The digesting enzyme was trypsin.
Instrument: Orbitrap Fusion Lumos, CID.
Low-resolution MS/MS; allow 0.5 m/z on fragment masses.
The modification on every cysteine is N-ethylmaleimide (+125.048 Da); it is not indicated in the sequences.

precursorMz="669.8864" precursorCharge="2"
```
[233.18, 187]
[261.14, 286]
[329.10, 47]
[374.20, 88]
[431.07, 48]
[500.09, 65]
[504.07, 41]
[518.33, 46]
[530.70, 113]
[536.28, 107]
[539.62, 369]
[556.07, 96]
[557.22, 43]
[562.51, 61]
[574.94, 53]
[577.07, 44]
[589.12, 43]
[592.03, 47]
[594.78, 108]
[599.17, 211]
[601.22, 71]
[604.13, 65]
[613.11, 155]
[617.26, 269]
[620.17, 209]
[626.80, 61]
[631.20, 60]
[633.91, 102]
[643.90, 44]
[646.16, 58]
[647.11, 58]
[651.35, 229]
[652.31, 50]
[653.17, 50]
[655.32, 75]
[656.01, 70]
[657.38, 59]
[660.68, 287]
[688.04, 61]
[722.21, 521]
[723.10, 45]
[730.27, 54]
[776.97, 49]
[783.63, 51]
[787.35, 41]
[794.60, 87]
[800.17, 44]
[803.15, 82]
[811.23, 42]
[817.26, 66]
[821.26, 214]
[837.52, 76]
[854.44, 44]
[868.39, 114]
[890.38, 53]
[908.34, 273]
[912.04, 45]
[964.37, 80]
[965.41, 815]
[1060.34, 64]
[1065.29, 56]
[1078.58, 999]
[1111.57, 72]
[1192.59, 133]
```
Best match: IFIGSVADYIIK
Chance of being right: 0.99
Mods: none
Theoretical neutral mass: 1337.7595 Da
Mass error: -0.9 ppm
Cleavages seen: 9 of 11
Precursor neutral mass: 1337.758 Da
Order not shown by the fragments: Y9-I11
Peaks accounted for:
* 536.28 = y4
* 651.35 = y5
* 722.21 = y6
* 821.26 = y7
* 908.34 = y8
* 965.41 = y9
* 1078.58 = y10
* 539.62 = y10 2+
* 613.11 = y11 2+
* 261.14 = b2
* 374.20 = b3
* 431.07 = b4
* 617.26 = b6
* 803.15 = b8
* 1192.59 = b11
* 890.38 = y8-H2O
* 530.70 = y10-H2O 2+
* 500.09 = b5-H2O
* 599.17 = b6-H2O
* 233.18 = a2
* 660.68 = p-H2O 2+
* 652.31 = y5 isotope
* 723.10 = y6 isotope